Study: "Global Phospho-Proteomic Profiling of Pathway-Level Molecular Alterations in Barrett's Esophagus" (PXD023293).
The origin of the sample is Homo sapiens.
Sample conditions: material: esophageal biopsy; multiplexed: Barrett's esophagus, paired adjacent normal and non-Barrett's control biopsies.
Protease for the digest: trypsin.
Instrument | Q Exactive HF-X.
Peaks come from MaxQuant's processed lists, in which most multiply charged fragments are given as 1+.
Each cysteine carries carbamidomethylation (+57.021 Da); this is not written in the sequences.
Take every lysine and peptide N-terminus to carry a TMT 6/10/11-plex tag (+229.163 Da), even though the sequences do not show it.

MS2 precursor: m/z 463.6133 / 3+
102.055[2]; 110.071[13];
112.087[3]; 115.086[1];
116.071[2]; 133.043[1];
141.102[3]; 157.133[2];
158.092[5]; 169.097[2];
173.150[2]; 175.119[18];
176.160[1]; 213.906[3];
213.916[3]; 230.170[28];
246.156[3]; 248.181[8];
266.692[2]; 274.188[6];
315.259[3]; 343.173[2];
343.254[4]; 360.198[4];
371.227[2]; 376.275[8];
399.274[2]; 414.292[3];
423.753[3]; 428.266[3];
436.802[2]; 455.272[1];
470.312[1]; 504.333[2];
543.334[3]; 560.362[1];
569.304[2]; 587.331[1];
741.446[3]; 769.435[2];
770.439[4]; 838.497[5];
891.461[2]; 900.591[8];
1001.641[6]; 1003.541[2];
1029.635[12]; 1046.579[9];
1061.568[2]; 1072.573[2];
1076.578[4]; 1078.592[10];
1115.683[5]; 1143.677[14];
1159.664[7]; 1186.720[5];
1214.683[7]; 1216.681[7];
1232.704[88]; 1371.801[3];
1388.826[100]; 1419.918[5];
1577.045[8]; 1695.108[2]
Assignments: 175.119: y1, 246.156: y2, 360.198: y3, 423.753: y5(2+), 1046.579: y7, 343.254: b1, 414.292: b2, 543.334: b3, 900.591: b4, 1029.635: b5, 1143.677: b6, 158.092: y1-NH3, 343.173: y3-NH3, 315.259: a1, 1001.641: a5, 1115.683: a6, 1388.826: p, 102.055: immonium E, 112.087: immonium R-NH3, 230.170: intact tag
Best candidate: LAEKENAR
Estimated confidence: 0.99
Modifications: only the fixed ones | Formula: C54[13C]8H107N15[15N]2O18 | Theoretical neutral mass: 1387.8189 Da | Mass error: -0.6 ppm | Intensity explained: 49% | Cleavages seen: 7 of 7 | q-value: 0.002 | Protein match: Glucose 1,6-bisphosphate synthase (PGM2L1, Q6PCE3) | Protein positions: 319-326 | Taxon: Homo sapiens